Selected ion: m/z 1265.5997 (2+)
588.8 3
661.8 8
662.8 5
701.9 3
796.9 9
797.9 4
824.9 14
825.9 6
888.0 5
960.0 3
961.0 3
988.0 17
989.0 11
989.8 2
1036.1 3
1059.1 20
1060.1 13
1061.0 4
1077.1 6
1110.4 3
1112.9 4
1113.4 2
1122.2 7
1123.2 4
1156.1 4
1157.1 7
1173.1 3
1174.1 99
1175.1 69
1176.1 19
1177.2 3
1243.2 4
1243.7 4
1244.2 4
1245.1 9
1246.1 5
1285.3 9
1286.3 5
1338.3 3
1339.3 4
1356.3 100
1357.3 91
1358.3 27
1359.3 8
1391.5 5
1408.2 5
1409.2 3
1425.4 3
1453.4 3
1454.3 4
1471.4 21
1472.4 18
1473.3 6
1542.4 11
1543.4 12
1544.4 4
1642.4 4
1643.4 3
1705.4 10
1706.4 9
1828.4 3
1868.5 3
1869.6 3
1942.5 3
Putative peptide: (+229.16)-GTC(+57.02)NYYAN(+0.98)AYSFWLATIER, probability 0.98
Molecular formula: C113[13C]4H165N26[15N]O34S; Theoretical neutral mass: 2529.1838 Da; Precursor error: +0.4 ppm; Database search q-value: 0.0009; Protein: Collagen alpha-1(IV) chain (COL4A1, P02462); Residues: 1620-1638; Protein's organism: Homo sapiens; Precursor neutral mass: 2529.185 Da; Order not fixed by the main ion series: G1-N4, S11-F12, L14-R19
Marked peaks: 888.0 y7, 1285.3 y10, 1356.3 y11, 1471.4 y12, 1542.4 y13, 1705.4 y14, 1868.5 y15, 661.8 b4, 824.9 b5, 988.0 b6, 1059.1 b7, 1174.1 b8, 1245.1 b9, 1408.2 b10, 1642.4 b12, 1828.4 b13, 1338.3 y11-H2O, 1339.3 y11-NH3, 1453.4 y12-H2O, 1454.3 y12-NH3, 1156.1 b8-H2O, 1157.1 b8-NH3, 796.9 a5, 960.0 a6, 825.9 b5 13C, 989.0 b6 13C, 1060.1 b7 13C, 1175.1 b8 13C, 1246.1 b9 13C, 1286.3 y10 13C, 1357.3 y11 13C, 1409.2 b10 13C, 1472.4 y12 13C, 1543.4 y13 13C, 1643.4 b12 13C, 1706.4 y14 13C, 1869.6 y15 13C

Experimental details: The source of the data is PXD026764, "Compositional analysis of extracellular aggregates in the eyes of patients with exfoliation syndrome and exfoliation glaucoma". Species: Homo sapiens. Lens capsule and aqueous humor from cataract surgery patients with exfoliation syndrome or exfoliation glaucoma were compared with cataract controls using TMT proteomics. The aim was to define the composition of exfoliation material and find biomarkers. Conditions of this sample: material: lens capsule; fraction: 29% acetonitrile elution step. The peptides come from proteins digested with trypsin. Acquisition: CID on Orbitrap Fusion. Fragment tolerance: 0.5 m/z.